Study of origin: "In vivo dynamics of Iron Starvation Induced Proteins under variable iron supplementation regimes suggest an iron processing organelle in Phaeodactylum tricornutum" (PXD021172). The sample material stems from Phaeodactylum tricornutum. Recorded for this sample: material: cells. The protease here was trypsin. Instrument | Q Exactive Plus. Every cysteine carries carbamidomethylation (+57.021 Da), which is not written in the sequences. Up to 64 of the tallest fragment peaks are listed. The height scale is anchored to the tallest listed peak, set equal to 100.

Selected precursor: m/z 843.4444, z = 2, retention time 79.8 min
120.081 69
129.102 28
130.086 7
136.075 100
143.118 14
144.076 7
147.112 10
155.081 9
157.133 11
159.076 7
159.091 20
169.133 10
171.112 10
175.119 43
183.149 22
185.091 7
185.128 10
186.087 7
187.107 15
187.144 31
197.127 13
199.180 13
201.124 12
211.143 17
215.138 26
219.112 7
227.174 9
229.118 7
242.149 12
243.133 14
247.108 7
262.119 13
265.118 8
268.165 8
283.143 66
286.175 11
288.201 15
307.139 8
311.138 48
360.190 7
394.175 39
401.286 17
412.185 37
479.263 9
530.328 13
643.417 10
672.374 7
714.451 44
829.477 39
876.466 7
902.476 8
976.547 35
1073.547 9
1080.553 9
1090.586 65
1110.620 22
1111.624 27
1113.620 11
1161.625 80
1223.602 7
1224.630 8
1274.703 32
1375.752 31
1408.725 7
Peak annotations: 175.119 y1+ | 288.201 y2+ | 401.286 y3+ | 530.328 y4+ | 643.417 y5+ | 714.451 y6+ | 829.477 y7+ | 976.547 y8+ | 1090.586 y9+ | 1161.625 y10+ | 1274.703 y11+ | 1375.752 y12+ | 311.138 b2+ | 412.185 b3+ | 1073.547 y9-NH3+ | 394.175 b3-H2O+ | 283.143 a2+ | 157.133 LA-CO internal | 185.128 LA internal | 186.087 AN internal | 187.144 TL-CO internal | 197.127 TL-H2O internal | 199.180 LI-CO internal | 215.138 TL internal | 227.174 LI internal | 243.133 IE internal | 247.108 YT-H2O internal | 262.119 NF internal | 265.118 YT internal | 268.165 TLA-H2O internal | 286.175 TLA internal | 120.081 F immonium | 136.075 Y immonium
Candidate: FYTLANFDAIELIR - 0.90
Modified residues: none; Explained intensity: 73%; Bond coverage: 12 of 13; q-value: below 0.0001